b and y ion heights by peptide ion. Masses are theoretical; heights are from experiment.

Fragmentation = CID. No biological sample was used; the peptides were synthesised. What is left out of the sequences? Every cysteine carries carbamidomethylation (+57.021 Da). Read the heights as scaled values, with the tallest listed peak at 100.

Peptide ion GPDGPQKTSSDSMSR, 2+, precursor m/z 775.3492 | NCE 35
327.130 <1> "b(4)"
393.191 <1> "y(3)"
480.223 <29> "y(4)"
499.732 <2> "y(9)^2"
552.241 <3> "b(6)"
595.250 <3> "y(5)"
612.288 <6> "y(11)^2"
640.799 <100> "y(12)^2"
680.336 <10> "b(7)"
682.282 <5> "y(6)"
698.312 <13> "y(13)^2"
746.838 <4> "y(14)^2"
769.315 <7> "y(7)"
868.416 <1> "b(9)"
870.362 <39> "y(8)"
955.448 <2> "b(10)"
998.457 <14> "y(9)"
1070.475 <23> "b(11)"
1126.516 <2> "y(10)"
1223.568 <4> "y(11)"
1280.590 <3> "y(12)"
1375.579 <2> "b(14)"
1395.617 <1> "y(13)"

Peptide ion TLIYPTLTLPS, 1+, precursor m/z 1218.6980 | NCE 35
689.387 <5> "b(6)"
728.419 <11> "y(7)"
802.471 <16> "b(7)"
891.482 <3> "y(8)"
903.519 <16> "b(8)"
1016.603 <100> "b(9)"
1113.655 <7> "b(10)"

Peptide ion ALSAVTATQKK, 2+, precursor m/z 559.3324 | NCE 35
185.128 <9> "b(2)"
272.160 <6> "b(3)"
275.208 <5> "y(2)"
343.198 <8> "b(4)"
388.237 <4> "y(7)^2"
403.266 <3> "y(3)"
423.756 <20> "y(8)^2"
442.266 <12> "b(5)"
467.272 <100> "y(9)^2"
486.280 <2> "b(10)^2"
504.314 <16> "y(4)"
523.814 <9> "y(10)^2"
543.314 <4> "b(6)"
575.351 <20> "y(5)"
614.351 <4> "b(7)"
676.399 <98> "y(6)"
715.398 <3> "b(8)"
775.467 <44> "y(7)"
843.457 <4> "b(9)"
846.504 <20> "y(8)"
933.536 <51> "y(9)"
971.552 <5> "b(10)"

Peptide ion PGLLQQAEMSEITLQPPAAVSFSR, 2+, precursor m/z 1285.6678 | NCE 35
496.251 <2> "y(4)"
595.320 <1> "y(5)"
637.367 <2> "b(6)"
666.357 <2> "y(6)"
708.404 <1> "b(7)"
834.447 <3> "y(8)"
837.446 <3> "b(8)"
931.500 <100> "y(9)"
968.487 <4> "b(9)"
1055.519 <2> "b(10)"
1059.558 <17> "y(10)"
1172.642 <5> "y(11)"
1184.562 <4> "b(11)"
1273.690 <9> "y(12)"
1297.646 <5> "b(12)"
1386.774 <5> "y(13)"
1398.693 <4> "b(13)"
1511.777 <6> "b(14)"
1515.817 <2> "y(14)"
1602.849 <4> "y(15)"
1639.836 <32> "b(15)"
1733.889 <2> "y(16)"
1862.932 <2> "y(17)"

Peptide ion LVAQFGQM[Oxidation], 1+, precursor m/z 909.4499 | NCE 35
294.112 <5> "y(2)"
351.133 <11> "y(3)"
412.255 <4> "b(4)"
498.202 <87> "y(4)"
559.324 <33> "b(5)"
616.345 <17> "b(6)"
626.260 <40> "y(5)"
697.297 <100> "y(6)"
744.404 <63> "b(7)"
796.366 <3> "y(7)"

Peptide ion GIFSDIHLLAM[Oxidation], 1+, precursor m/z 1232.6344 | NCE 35
463.258 <1> "y(4)"
520.240 <1> "b(5)"
600.317 <12> "y(5)"
633.324 <3> "b(6)"
713.401 <10> "y(6)"
770.383 <30> "b(7)"
828.428 <1> "y(7)"
883.467 <76> "b(8)"
915.460 <2> "y(8)"
996.551 <100> "b(9)"
1062.529 <3> "y(9)"
1067.588 <98> "b(10)"

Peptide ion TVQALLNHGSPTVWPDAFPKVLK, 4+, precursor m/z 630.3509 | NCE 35
201.123 <2> "b(2)"
499.954 <3> "y(13)^3"
507.803 <4> "y(9)^2"
511.275 <2> "b(10)^2"
600.842 <2> "y(10)^2"
669.367 <5> "y(18)^3"
707.061 <5> "y(19)^3"
730.741 <12> "y(20)^3"
731.481 <7> "y(6)"
749.427 <8> "y(13)^2"
773.427 <100> "y(21)^3"
821.454 <2> "y(15)^2"
1014.598 <2> "y(9)"
1021.543 <1> "b(10)"

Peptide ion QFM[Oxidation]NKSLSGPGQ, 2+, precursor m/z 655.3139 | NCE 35
276.134 <5> "b(2)"
301.151 <38> "y(3)"
358.172 <52> "y(4)"
376.673 <5> "b(6)^2"
423.170 <10> "b(3)"
445.204 <62> "y(5)"
517.750 <10> "y(10)^2"
537.213 <10> "b(4)"
553.769 <19> "b(10)^2"
558.288 <19> "y(6)"
582.279 <100> "b(11)^2"
591.285 <24> "y(11)^2"
645.320 <52> "y(7)"
665.308 <14> "b(5)"
773.415 <10> "y(8)"
865.424 <29> "b(7)"
887.458 <19> "y(9)"
952.456 <29> "b(8)"
1009.477 <19> "b(9)"
1034.494 <24> "y(10)"
1163.551 <29> "b(11)"